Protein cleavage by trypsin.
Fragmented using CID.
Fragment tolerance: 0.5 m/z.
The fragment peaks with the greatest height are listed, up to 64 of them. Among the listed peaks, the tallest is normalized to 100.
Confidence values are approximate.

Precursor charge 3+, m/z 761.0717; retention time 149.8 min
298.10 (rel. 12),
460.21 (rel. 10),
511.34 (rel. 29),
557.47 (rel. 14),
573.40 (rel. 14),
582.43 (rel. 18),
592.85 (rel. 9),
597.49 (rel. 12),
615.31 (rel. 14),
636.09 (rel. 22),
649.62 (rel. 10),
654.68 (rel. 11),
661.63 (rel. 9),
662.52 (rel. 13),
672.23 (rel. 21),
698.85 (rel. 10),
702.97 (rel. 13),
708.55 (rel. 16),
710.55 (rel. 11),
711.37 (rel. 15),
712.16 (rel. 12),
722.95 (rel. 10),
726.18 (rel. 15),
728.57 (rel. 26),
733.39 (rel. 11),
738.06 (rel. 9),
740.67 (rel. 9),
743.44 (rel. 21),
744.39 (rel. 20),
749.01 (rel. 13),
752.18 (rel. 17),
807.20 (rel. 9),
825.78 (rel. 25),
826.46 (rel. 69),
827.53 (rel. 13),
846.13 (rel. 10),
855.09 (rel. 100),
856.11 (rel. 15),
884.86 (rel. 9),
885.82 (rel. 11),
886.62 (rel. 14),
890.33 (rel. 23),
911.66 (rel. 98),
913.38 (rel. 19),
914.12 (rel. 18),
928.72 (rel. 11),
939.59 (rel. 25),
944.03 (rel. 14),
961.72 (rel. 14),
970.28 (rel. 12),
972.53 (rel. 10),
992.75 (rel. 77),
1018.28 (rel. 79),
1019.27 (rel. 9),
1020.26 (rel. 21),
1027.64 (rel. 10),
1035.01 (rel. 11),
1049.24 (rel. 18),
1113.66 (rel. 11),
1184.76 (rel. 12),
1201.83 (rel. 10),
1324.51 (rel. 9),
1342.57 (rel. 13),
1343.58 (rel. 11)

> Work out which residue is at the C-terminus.
Arginine, i.e. R.

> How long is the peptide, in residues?
It contains 21 residues.

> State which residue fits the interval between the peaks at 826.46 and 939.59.
The step is 113.13; leucine or isoleucine (L/I) has residue mass 113.08 and matches it.

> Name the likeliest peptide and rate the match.
SAPFVILDEVEAALDEANVIR[Label:13C(6)15N(4)], 99%

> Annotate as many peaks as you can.
y4 511.34, y5 582.43, y6 711.37, y7 826.46, y8 939.59, b6 615.31, b9 972.53, b13++ 672.23, b19++ 992.75, b20++ 1049.24, b7 or b14++ 728.57, y7 isotope 827.53

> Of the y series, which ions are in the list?
y4, y5, y6, y7 and y8.

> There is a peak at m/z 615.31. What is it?
m/z 615.31 is b6: the first 6 residues (SAPFVI), charge 1+.

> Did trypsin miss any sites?
No missed sites.

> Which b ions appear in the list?
b6, b9, b13, b19 and b20.